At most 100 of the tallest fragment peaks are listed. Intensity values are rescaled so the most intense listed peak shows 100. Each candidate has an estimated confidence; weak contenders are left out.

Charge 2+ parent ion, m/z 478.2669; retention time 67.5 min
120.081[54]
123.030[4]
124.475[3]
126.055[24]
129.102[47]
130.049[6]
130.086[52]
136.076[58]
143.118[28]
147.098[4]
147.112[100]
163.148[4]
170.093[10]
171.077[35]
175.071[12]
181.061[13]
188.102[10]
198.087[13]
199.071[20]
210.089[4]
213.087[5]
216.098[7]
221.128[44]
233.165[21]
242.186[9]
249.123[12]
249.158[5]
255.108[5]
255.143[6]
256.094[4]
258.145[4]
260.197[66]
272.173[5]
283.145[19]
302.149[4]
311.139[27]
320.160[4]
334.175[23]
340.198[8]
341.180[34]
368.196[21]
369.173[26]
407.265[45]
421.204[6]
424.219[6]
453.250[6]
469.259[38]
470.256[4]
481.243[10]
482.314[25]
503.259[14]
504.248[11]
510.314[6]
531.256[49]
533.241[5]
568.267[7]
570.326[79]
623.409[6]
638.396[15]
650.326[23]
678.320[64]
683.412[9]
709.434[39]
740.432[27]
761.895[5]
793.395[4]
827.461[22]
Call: QSGLYFIK
Confidence: very strong
Modifications: none; Chemical formula: C46H70N10O12; Monoisotopic mass: 954.5175 Da; Precursor error: +1.9 ppm; Share of listed intensity explained: 66%; Bonds covered: 7 of 7; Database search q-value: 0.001; Protein: Fibrinogen gamma chain (FGG, P02679)
Fragment matches:
y(1): 147.112
y(2): 260.197
y(3): 407.265
y(4): 570.326
y(5): 683.412
y(6): 740.432
y(7): 827.461
b(2): 216.098
y(1)-H2O: 129.102
y(1)-NH3: 130.086
y(2)-H2O: 242.186
b(2)-H2O: 198.087
b(2)-NH3: 199.071
b(3)-H2O: 255.108
b(3)-NH3: 256.094
b(4)-H2O: 368.196
b(4)-NH3: 369.173
b(5)-H2O: 531.256
b(6)-H2O: 678.320
a(2): 188.102
prec-H2O²⁺: 469.259
int SGL: 258.145
int YF-CO: 283.145
int YF: 311.139
int GLY: 334.175
int SGLY: 421.204
int LYF: 424.219
int GLYF: 481.243
Imm-F: 120.081
Imm-Y: 136.076

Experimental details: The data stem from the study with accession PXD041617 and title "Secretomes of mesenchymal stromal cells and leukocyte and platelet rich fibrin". The sample comes from Homo sapiens. Recorded for this sample: material: L-PRF conditioned medium; extract: conditioned medium, 3 kDa ultrafiltration. Protein digestion was performed with trypsin. Fragmentation: HCD; instrument: LTQ Orbitrap Elite.